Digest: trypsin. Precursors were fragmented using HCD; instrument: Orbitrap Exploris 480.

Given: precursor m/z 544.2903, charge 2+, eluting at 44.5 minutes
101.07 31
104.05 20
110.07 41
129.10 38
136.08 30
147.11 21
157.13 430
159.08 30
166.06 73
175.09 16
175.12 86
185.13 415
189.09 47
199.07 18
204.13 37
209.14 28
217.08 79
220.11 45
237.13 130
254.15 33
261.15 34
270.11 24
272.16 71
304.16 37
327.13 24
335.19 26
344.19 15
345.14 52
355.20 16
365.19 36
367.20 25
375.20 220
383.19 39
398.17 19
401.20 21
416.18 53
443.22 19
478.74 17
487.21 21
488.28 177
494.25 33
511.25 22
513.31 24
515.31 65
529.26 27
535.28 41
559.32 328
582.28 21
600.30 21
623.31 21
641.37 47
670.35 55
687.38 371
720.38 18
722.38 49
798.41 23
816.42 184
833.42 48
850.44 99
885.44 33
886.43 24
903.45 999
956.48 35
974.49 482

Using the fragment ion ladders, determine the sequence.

Neutral precursor mass: 1086.566 Da, from m/z 544.2903 at charge 2+.

y ladder as read from the C-terminus, with water plus a proton (19.018) as the base:
y1 175.12: +156.10 = R
y2 304.16: +129.04 = E
y3 375.20: +71.04 = A
y4 488.28: +113.08 = L/I
y5 559.32: +71.04 = A
y6 687.38: +128.06 = Q
y7 816.42: +129.04 = E
y8 903.45: +87.03 = S
y9 974.49: +71.04 = A
Between the last y ion and the whole peptide (MH+): 113.08 = L/I

The b series goes from the N-terminus, and its starting value is a proton (1.007):
b2 185.13: +184.12 = possibly A + L/I
b3 272.16: +87.03 = S
b4 401.20: +129.04 = E
b5 529.26: +128.06 = Q
b6 600.30: +71.04 = A

Calculated mass 1086.567 Da; matched peptide IASEQAIAER. Telling L from I takes more than these masses.

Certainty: high
Marked peaks: 101.07 is immonium Q, 157.13 is a2, 159.08 is internal AS, 175.12 is y1, 185.13 is b2, 189.09 is internal SE-CO, 199.07 is internal SE-H2O, 217.08 is internal SE, 254.15 is b3-H2O, 272.16 is b3, 304.16 is y2, 327.13 is internal SEQ-H2O, 335.19 is y6-H2O++, 344.19 is y6++, 345.14 is internal SEQ, 375.20 is y3, 383.19 is b4-H2O, 401.20 is b4, 416.18 is internal ASEQ, 443.22 is y8-H2O++, 478.74 is y9-H2O++, 488.28 is y4, 511.25 is b5-H2O, 529.26 is b5, 535.28 is parent-H2O++, 559.32 is y5, 582.28 is b6-H2O, 600.30 is b6, 670.35 is y6-NH3, 687.38 is y6, 798.41 is y7-H2O, 816.42 is y7, 885.44 is y8-H2O, 886.43 is y8-NH3, 903.45 is y8, 956.48 is y9-H2O, 974.49 is y9